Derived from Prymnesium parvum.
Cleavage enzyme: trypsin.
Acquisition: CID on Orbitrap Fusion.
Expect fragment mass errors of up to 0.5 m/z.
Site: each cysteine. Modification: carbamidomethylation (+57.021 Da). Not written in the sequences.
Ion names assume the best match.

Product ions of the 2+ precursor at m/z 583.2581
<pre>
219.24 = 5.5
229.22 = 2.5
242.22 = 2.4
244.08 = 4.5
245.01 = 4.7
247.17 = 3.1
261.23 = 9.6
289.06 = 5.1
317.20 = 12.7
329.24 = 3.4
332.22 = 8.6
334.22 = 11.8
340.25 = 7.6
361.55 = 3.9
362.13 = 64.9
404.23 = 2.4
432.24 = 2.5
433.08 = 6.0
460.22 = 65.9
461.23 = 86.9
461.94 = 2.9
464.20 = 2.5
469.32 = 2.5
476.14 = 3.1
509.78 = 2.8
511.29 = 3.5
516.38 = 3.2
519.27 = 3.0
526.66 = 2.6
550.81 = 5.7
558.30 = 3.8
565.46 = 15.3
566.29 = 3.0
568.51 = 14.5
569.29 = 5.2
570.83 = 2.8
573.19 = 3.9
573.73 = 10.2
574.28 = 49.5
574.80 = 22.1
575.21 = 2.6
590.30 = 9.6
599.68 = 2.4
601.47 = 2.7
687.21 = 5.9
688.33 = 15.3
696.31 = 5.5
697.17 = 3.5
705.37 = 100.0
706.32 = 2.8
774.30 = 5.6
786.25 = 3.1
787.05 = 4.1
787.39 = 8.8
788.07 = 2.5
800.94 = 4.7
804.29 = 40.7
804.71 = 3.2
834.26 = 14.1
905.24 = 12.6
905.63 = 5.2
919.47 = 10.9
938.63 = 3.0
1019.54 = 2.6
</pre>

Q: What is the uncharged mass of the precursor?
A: (m/z − 1.00728) × 2 = 1164.502 Da.

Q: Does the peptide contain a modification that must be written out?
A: Yes. To report: formylation on the N-terminus.

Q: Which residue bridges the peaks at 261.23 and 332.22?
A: It works out to 70.99, which fits alanine (A) (residue mass 71.04).

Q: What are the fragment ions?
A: {"261.23": "y2 +NK", "332.22": "y3 +A", "590.30": "y5 +EE", "705.37": "y6 +D", "804.29": "y7 +V", "362.13": "b2 +(fo)-WF", "834.26": "b6", "905.24": "b7 +A", "1019.54": "b8 +N", "244.08": "y2-NH3", "573.19": "y5-NH3", "688.33": "y6-NH3", "787.39": "y7-NH3", "558.30": "b4-H2O", "334.22": "a2", "461.23": "y4 or b3", "574.28": "precursor-H2O^2", "706.32": "y6 isotope"}

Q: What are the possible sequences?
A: (fo)-WFVDEEANK (0.90)

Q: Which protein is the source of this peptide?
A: Calreticulin (AB1Y20_008697, A0AB34IS83), residues 52 to 60.